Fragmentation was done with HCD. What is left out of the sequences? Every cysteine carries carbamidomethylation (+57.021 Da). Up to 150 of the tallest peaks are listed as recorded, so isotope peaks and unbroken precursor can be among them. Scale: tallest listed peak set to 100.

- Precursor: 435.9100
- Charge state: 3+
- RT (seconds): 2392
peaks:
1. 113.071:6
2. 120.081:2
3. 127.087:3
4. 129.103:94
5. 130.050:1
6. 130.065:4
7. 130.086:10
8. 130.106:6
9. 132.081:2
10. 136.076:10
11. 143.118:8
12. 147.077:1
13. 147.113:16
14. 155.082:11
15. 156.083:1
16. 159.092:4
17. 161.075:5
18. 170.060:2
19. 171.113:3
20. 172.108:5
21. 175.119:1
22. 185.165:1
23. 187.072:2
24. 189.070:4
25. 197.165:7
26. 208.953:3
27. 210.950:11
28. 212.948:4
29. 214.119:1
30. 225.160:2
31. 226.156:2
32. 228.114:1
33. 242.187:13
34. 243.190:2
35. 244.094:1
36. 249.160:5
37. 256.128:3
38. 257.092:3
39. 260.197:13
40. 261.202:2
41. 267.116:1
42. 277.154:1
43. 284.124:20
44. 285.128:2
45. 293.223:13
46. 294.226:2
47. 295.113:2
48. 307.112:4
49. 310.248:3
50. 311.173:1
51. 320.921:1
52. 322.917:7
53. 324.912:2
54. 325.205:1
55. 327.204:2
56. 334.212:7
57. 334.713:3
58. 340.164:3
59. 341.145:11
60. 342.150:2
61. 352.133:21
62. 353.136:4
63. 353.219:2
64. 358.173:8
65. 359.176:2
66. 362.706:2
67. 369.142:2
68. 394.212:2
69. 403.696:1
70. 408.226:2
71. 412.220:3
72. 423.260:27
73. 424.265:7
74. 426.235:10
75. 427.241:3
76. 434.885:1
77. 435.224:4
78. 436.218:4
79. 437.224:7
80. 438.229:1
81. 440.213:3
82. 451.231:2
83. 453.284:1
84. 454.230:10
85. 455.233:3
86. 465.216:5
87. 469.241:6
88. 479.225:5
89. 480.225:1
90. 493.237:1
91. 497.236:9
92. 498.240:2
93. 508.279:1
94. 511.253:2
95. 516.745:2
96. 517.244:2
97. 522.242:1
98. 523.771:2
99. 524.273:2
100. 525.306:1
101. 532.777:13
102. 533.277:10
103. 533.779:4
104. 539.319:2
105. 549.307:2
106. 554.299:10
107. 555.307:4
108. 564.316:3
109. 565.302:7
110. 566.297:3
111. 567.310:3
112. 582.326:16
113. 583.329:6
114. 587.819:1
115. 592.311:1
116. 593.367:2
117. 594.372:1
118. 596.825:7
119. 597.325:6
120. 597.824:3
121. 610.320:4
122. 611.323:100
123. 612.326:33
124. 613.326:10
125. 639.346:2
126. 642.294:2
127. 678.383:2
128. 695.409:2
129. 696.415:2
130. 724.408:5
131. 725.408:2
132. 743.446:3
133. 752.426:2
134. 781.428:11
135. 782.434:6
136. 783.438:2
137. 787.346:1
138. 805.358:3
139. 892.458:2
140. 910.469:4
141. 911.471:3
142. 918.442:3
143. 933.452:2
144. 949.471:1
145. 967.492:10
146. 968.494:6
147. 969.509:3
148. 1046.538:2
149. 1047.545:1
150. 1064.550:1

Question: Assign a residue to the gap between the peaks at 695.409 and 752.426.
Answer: The separation is 57.017, consistent with glycine (G) at residue mass 57.021.

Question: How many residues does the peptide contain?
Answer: It contains 12 residues.

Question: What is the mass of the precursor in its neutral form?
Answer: 1304.708 Da, i.e. (m/z − 1.00728) × 3.

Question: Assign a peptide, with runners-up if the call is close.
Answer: {"IKPGEGLGMYIK": "90%"}

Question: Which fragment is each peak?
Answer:
ion	m/z
internal PG-CO	127.087
y1-H2O	129.103
y1-NH3	130.086
imm(Y)	136.076
internal GL-CO	143.118
y1	147.113
internal PG	155.082
internal PG 13C	156.083
internal GM-CO	161.075
internal GL	171.113
internal GE	187.072
internal GM	189.070
b2-NH3	225.160
internal KP	226.156
b2	242.187
b2 13C	243.190
internal GEG	244.094
internal YI-CO	249.160
y2	260.197
y2 13C	261.202
internal MY-CO	267.116
internal YI	277.154
internal PGE	284.124
internal PGE 13C	285.128
internal MY	295.113
internal PGEG	341.145
internal PGEG 13C	342.150
internal GMY	352.133
internal GMY 13C	353.136
internal GLGM	359.176
y6++	362.706
internal KPGE	412.220
y3	423.260
y3 13C	424.265
internal PGEGL	454.230
internal PGEGL 13C	455.233
internal LGMY	465.216
b5-NH3	508.279
internal PGEGLG	511.253
b10++	523.771
b10++ 13C	524.273
b5	525.306
y10++	532.777
y10++ 13C	533.277
y10++ 13C2	533.779
y4	554.299
y4 13C	555.307
b6-H2O	564.316
b6-NH3	565.302
b6	582.326
b6 13C	583.329
y11-H2O++	587.819
y11++	596.825
y11++ 13C	597.325
y11++ 13C2	597.824
y5	611.323
y5 13C	612.326
y5 13C2	613.326
b7-NH3	678.383
b7	695.409
b7 13C	696.415
y6	724.408
y6 13C	725.408
b8	752.426
y7	781.428
y7 13C	782.434
y7 13C2	783.438
y8-H2O	892.458
y8	910.469
y8 13C	911.471
y9	967.492
y9 13C	968.494
b10	1046.538
b10 13C	1047.545
y10	1064.550